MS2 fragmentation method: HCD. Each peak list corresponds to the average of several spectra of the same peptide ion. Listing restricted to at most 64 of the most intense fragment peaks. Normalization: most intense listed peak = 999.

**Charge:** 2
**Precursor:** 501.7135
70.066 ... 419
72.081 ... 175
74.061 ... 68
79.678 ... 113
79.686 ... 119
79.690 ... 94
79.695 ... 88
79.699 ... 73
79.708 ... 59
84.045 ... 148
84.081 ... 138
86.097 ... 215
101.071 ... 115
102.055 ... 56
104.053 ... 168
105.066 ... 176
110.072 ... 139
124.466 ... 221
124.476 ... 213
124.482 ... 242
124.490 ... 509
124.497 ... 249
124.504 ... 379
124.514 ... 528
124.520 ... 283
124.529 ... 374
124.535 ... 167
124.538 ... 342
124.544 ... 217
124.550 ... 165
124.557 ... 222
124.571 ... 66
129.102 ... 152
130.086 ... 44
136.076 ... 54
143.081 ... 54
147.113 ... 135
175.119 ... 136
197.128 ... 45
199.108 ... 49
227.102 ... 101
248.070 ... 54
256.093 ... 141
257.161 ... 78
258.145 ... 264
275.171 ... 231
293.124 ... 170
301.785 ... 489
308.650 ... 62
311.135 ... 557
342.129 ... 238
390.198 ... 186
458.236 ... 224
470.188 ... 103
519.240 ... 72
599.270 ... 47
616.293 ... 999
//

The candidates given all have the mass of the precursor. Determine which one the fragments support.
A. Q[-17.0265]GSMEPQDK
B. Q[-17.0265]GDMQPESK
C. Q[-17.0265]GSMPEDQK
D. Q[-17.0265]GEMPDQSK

Pick C, Q[-17.0265]GSMPEDQK. Matched b and y ion counts: 5 for A, 1 for B, 7 for C and 1 for D.

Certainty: high, 99%
Labelled peaks: 70.066 = imm(P), 84.045 = a1+, 84.081 = imm(K-NH3), 101.071 = imm(Q), 102.055 = imm(E), 104.053 = imm(M), 129.102 = y1-H2O+, 130.086 = y1-NH3+, 147.113 = y1+, 256.093 = b3+, 257.161 = y2-H2O+, 258.145 = y2-NH3+, 275.171 = y2+, 308.650 = y5++, 342.129 = int. PED, 390.198 = y3+, 470.188 = int. PEDQ, 519.240 = y4+, 599.270 = y5-NH3+, 616.293 = y5+